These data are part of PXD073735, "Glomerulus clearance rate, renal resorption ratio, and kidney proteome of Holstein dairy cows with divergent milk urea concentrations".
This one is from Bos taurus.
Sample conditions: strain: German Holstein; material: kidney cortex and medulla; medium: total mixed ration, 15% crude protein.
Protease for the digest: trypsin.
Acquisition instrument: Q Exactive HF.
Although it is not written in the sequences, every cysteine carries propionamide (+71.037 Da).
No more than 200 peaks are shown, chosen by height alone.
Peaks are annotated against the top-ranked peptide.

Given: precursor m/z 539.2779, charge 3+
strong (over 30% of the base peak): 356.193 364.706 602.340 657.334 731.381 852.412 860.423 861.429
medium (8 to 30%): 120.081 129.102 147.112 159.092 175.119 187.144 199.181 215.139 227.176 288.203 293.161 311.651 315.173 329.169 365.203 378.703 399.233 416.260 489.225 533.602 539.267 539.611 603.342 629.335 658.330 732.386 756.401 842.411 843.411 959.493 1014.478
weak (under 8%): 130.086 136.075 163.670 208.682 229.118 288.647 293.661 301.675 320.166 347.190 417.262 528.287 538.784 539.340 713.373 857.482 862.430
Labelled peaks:
860.423: y6
731.381: y5
602.340: y4
861.429: y6 isotope
657.334: b5
175.119: y1
416.260: y3
378.703: b6++
329.169: b5++
159.092: immonium W
842.411: y6-H2O
603.342: y4 isotope
732.386: y5 isotope
288.203: y2
843.411: y6-H2O isotope
959.493: y7
399.233: y3-NH3
293.161: y4-NH3++
756.401: b6
629.335: a5
533.602: parent-NH3+++
1014.478: b8
528.287: b4
713.373: y5-H2O
229.118: int(EV)
301.675: y4++
862.430: y6 2nd isotope
293.661: y4-NH3++ isotope
417.262: y3 isotope
320.166: b5-H2O++
Possible identities: {"RKENEVEEWQLR": "secure"}
Elemental formula: C69H110N22O23
Theoretical neutral mass: 1614.8114 Da
Precursor error: +0.3 ppm
Intensity explained: 57%
Backbone bonds with an ion: 8 of 11
Protein match: Ezrin (EZR, P31976)
Measured neutral mass: 1614.812 Da
Order not fixed by the main ion series: R1-N4